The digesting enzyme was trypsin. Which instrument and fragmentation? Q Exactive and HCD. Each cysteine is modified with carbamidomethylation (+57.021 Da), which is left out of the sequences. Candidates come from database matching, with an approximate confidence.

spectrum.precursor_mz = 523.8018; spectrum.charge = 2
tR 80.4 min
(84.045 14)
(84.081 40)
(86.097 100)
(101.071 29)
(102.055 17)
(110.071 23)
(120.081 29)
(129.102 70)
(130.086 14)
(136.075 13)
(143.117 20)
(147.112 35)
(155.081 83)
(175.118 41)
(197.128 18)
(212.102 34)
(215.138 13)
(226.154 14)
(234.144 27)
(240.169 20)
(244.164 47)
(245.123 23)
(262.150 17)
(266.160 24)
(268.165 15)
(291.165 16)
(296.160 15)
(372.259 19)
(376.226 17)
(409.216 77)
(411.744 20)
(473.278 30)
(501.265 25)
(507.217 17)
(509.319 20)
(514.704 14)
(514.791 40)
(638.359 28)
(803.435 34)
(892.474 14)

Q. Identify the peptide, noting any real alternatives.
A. (pyro)-QLALEHKPK
How sure: confident
Also possible: none

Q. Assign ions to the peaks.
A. 147.11: y1; 244.16: y2; 372.26: y3; 509.32: y4; 638.36: y5; 376.23: y6²⁺; 411.74: y7²⁺; 296.16: b3; 803.44: b7; 129.10: y1-H2O; 130.09: y1-NH3; 226.15: y2-H2O; 84.05: a1; 197.13: a2; 268.17: a3; 514.79: precursor-H2O²⁺; 84.08: imm K-NH3; 86.10: imm L/I; 101.07: imm Q; 102.06: imm E; 110.07: imm H

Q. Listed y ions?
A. y1, y2, y3, y4, y5, y6 and y7.

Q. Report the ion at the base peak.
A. Ion imm L/I is the peak at m/z 86.097: the immonium ion of leucine or isoleucine.